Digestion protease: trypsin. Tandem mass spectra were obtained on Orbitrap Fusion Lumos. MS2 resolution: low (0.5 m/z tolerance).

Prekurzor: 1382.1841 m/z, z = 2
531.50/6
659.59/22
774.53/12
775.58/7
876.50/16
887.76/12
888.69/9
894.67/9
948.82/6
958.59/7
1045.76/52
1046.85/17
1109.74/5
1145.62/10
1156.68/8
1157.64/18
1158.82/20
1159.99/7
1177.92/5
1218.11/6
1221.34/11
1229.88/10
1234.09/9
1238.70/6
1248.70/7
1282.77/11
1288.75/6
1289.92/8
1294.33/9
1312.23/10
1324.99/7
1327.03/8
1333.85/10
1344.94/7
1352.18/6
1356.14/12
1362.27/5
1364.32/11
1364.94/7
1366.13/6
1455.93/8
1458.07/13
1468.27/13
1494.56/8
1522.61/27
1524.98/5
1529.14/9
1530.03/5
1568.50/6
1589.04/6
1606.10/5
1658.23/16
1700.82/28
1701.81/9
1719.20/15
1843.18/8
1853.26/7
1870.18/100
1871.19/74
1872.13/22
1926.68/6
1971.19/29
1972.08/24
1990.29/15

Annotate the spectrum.
y5 531.50, y7 659.59, y8 774.53, y9 887.76, b9 894.67, y11 1045.76, y11 iso1 1046.85, y12 1158.82, y12 iso1 1159.99, y13 1229.88, y14-NH3 1327.03, y27-H2O^2 1344.94, y15 1458.07, y16 1529.14, y16 iso1 1530.03, b16-NH3 1589.04, b16 1606.10, y17 1658.23, b17 1719.20, y19-NH3 1853.26, y19 1870.18, y19 iso1 1871.19, y20 1971.19, y20 iso1 1972.08, b20 1990.29

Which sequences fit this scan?
* GIGFVTFATPDEANNAISALDGAELGGR, high, 99%

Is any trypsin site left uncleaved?
Zero missed sites.

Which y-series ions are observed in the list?
y5, y7, y8, y9, y11, y12, y13, y15, y16, y17, y19 and y20.